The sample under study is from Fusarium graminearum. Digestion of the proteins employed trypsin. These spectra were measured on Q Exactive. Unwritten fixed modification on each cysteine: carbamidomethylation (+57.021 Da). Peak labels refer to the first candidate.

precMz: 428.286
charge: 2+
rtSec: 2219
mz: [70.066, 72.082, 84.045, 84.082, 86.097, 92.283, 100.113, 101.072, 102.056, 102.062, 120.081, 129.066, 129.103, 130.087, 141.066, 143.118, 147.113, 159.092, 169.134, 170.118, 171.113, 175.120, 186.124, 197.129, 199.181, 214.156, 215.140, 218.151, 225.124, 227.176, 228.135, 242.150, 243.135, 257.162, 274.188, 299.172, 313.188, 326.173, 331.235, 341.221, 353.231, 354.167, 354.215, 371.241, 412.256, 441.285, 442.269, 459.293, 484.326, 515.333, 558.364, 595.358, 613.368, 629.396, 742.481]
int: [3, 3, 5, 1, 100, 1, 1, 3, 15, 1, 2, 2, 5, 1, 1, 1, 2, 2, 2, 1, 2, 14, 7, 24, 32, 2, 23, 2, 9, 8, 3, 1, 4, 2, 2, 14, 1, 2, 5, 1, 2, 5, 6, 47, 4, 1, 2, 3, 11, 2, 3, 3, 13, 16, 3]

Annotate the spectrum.
y1 (147.113), y2 (218.151), y3 (331.235), y4 (459.293), y5 (558.364), y6 (629.396), y7 (742.481), b2 (227.176), y1-H2O (129.103), y1-NH3 (130.087), y4-H2O (441.285), y4-NH3 (442.269), a2 (199.181), AV-CO internal (143.118), AV internal (171.113), QI-CO internal (214.156), VQ internal (228.135), QI internal (242.150), AVQ internal (299.172), QIA internal (313.188), VQI internal (341.221), LAVQ internal (412.256), immonium V (72.082), immonium Q-NH3 (84.045), immonium K-NH3 (84.082), immonium L/I (86.097), immonium Q (101.072)

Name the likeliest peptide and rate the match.
LLAVQIAK
Assignment confidence: 0.99
Alternative assignments: n/a

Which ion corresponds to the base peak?
m/z 86.097 is identified as immonium L/I, representing the immonium ion of leucine or isoleucine.

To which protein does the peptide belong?
Dihydroorotate dehydrogenase catalytic domain-containing protein (MDCFG202_LOCUS369449, A0A9N8RI26, Gibberella zeae), residues 241 to 248 (other genes whose proteins hold it: 1).